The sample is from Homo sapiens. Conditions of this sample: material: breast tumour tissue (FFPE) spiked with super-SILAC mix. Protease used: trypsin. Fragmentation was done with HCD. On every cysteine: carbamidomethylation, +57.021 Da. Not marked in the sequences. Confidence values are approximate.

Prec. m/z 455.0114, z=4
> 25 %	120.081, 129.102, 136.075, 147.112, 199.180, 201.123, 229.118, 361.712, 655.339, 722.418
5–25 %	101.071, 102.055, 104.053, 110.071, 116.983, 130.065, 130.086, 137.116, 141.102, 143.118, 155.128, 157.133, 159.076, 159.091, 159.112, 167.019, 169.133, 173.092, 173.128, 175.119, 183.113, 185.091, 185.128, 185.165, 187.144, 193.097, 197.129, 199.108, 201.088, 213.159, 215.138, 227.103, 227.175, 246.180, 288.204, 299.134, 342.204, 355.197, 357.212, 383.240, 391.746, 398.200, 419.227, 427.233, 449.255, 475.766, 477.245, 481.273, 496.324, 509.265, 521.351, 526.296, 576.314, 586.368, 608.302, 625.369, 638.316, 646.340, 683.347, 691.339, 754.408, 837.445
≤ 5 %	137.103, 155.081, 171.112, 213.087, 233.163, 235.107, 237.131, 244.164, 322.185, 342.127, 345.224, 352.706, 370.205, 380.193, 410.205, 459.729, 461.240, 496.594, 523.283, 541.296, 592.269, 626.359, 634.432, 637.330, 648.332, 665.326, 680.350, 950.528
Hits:
  DLKPSNVLLDPELHVK, probability 0.99
PTMs: none
Chemical formula: C82H137N21O25
Error: +3.9 ppm
Explained intensity: 60%
Bond coverage: 13 of 15
Taxon: Homo sapiens
Neutral mass: 1816.016 Da
Assigned peaks: 147.112 y1, 246.180 y2, 383.240 y3, 496.324 y4, 625.369 y5, 722.418 y6, 361.712 y6^2, 837.445 y7, 419.227 y7^2, 950.528 y8, 475.766 y8^2, 229.118 b2, 357.212 b3, 541.296 b5, 655.339 b6, 754.408 b7, 129.102 y1-H2O, 130.086 y1-NH3, 352.706 y6-H2O^2, 523.283 b5-H2O, 637.330 b6-H2O, 638.316 b6-NH3, 201.123 a2, 185.091 internal PS, 185.165 internal VL-CO, 199.108 internal PE-CO, 199.180 internal LL-CO, 213.087 internal DP, 213.159 internal VL, 227.103 internal PE, 227.175 internal LL, 299.134 internal PSN, 342.127 internal DPE, 342.204 internal LLD, 380.193 internal ELH, 398.200 internal PSNV, 477.245 internal PELH, 576.314 internal PELHV, 102.055 E immonium, 110.071 H immonium